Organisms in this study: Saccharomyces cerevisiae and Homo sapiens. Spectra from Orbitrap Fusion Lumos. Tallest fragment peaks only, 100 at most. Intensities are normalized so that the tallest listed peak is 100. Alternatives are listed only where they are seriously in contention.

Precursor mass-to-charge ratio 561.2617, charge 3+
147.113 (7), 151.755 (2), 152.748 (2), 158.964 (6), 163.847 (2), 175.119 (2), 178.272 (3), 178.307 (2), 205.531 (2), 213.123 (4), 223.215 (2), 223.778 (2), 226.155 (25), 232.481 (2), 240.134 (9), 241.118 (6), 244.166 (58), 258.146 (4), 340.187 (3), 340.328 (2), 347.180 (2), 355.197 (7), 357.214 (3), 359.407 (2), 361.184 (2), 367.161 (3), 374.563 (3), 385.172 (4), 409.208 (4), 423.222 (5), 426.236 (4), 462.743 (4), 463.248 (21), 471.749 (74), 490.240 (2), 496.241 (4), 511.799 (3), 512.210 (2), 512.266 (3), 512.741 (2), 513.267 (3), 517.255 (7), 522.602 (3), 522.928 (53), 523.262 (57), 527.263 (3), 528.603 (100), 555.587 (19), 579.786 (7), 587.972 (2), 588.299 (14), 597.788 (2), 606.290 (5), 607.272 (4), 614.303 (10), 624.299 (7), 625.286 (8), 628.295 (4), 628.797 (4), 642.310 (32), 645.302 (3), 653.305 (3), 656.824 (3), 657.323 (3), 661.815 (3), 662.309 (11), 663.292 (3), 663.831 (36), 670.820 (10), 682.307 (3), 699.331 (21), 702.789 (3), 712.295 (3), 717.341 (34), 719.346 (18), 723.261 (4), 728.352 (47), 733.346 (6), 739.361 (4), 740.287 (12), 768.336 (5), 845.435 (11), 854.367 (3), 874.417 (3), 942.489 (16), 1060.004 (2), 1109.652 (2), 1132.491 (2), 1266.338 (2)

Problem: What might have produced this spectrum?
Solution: KEVS(+79.97)SEPKETNEPK
P(correct): 0.95

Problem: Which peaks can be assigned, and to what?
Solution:
ion	m/z
y1	147.113
y2-H2O	226.155
b2-H2O	240.134
b2-NH3	241.118
y2	244.166
b2	258.146
b3-NH3	340.187
y3-H2O	355.197
b3	357.214
y7++	423.222
b4-H3PO4	426.236
y8-H2O++	462.743
y8++	471.749
b5-H3PO4	513.267
y9-H2O++	527.263
p-H3PO4+++	528.603
p-NH3+++	555.587
y10++	579.786
y5	588.299
y11-H3PO4++	614.303
b6-H3PO4	642.310
y12-H3PO4++	663.831
b12-H3PO4++	670.820
y6-H2O	699.331
a6	712.295
y6	717.341
b13-H3PO4++	719.346
b6-NH3	723.261
y13-H3PO4++	728.352
b7-H3PO4	739.361
b6	740.287
b13++	768.336
y7	845.435
y8	942.489

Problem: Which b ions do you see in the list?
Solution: b2, b3, b6 and b13.